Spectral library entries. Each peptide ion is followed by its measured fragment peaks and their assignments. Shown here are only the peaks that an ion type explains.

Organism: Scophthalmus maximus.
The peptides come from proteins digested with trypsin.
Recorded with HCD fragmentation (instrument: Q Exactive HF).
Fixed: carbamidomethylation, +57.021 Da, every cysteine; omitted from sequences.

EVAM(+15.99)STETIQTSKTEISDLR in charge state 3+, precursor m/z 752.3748
904.965 = 100 = y16++, 201.123 = 67 = a2,
288.203 = 56 = y2, 1014.009 = 37 = y18++,
861.452 = 36 = y15++, 746.401 = 31 = y13++,
810.922 = 28 = y14++, 229.118 = 25 = b2,
978.487 = 23 = y17++, 896.468 = 22 = y16-NH3++,
833.437 = 22 = y7, 282.146 = 22 = b3-H2O,
1149.615 = 18 = y10, 219.080 = 18 = AM(+15.99) internal,
895.961 = 17 = y16-H2O++, 429.182 = 17 = b4-H2O,
175.119 = 16 = y1, 1277.677 = 16 = y11,
639.335 = 15 = y11++, 1048.570 = 14 = y9,
490.261 = 12 = y4, 695.884 = 11 = y12++,
801.918 = 10 = y14-H2O++, 961.521 = 9 = y8,
732.377 = 9 = y6, 603.344 = 9 = y5,
300.156 = 9 = b3, 676.338 = 8 = y18+++,
211.108 = 8 = b2-H2O, 652.659 = 7 = y17+++
Assignment confidence: 0.99